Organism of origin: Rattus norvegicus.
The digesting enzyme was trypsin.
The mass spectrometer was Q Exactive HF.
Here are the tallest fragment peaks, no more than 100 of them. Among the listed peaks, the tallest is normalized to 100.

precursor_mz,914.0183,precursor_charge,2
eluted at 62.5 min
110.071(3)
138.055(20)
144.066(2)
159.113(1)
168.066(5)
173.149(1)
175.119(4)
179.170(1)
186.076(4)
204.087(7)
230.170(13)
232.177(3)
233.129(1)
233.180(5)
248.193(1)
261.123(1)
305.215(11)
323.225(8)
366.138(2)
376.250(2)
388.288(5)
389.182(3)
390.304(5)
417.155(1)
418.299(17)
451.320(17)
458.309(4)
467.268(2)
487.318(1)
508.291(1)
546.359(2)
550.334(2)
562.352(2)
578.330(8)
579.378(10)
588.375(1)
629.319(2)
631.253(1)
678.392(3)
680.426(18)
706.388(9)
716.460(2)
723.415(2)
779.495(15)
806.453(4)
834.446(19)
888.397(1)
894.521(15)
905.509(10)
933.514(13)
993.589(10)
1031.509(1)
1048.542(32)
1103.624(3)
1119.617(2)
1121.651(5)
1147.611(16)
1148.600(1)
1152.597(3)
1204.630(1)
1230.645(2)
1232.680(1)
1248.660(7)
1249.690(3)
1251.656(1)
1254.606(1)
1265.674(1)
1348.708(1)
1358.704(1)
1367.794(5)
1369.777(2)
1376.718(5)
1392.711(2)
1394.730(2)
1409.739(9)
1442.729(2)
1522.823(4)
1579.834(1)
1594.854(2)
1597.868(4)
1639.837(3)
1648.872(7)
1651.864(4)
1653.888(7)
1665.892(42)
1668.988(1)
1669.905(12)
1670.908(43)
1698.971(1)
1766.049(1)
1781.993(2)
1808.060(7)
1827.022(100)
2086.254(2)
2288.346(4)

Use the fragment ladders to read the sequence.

The precursor, m/z 914.0183 with charge state 2+, has neutral mass 1826.022 Da.

y series read C-terminus first; origin at water plus a proton (19.018):
y1 451.320: +432.302 = K(+304.21)
y2 579.378: +128.058 = Q
y3 680.426: +101.048 = T
y4 779.495: +99.069 = V
y5 894.521: +115.026 = D
y6 993.589: +99.068 = V
y7 1121.651: +128.062 = Q
y9 1409.739: +288.088 = a gap that may be C(+57.02) + Q (this step gives no order)
Step from the final y ion to the whole peptide (MH+): 417.29 = L/I with the terminal +304.21

The b ladder begins at 1.007 (a proton) and is read from the N-terminus:
b1 418.299: +417.292 = L/I with the terminal +304.21
b2 578.330: +160.031 = C(+57.02)
b3 706.388: +128.058 = Q
b4 834.446: +128.058 = Q
b5 933.514: +99.068 = V
b6 1048.542: +115.028 = D
b7 1147.611: +99.069 = V
b8 1248.660: +101.049 = T
b9 1376.718: +128.058 = Q
From the last b ion up to MH+ less water: 432.30 = K(+304.21)

Answer: the peptide is (tmtpro)-LC(cam)QQVDVTQK(tmtpro), with calculated mass 1826.022 Da. These steps cannot tell L from I.

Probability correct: 0.99
Matched peaks: 305.22 cleaved tag | 390.30 a1+ | 417.16 int(C(cam)QQ) | 418.30 b1+ | 451.32 y1+ | 550.33 a2+ | 562.35 y2-NH3+ | 578.33 b2+ | 579.38 y2+ | 678.39 a3+ | 680.43 y3+ | 706.39 b3+ | 779.50 y4+ | 806.45 a4+ | 834.45 b4+ | 894.52 y5+ | 905.51 parent-NH3++ | 933.51 b5+ | 993.59 y6+ | 1031.51 b6-NH3+ | 1048.54 b6+ | 1119.62 a7+ | 1121.65 y7+ | 1147.61 b7+ | 1230.65 b8-H2O+ | 1232.68 y8-NH3+ | 1248.66 b8+ | 1358.70 b9-H2O+ | 1376.72 b9+ | 1392.71 y9-NH3+ | 1409.74 y9+ | 1827.02 parent+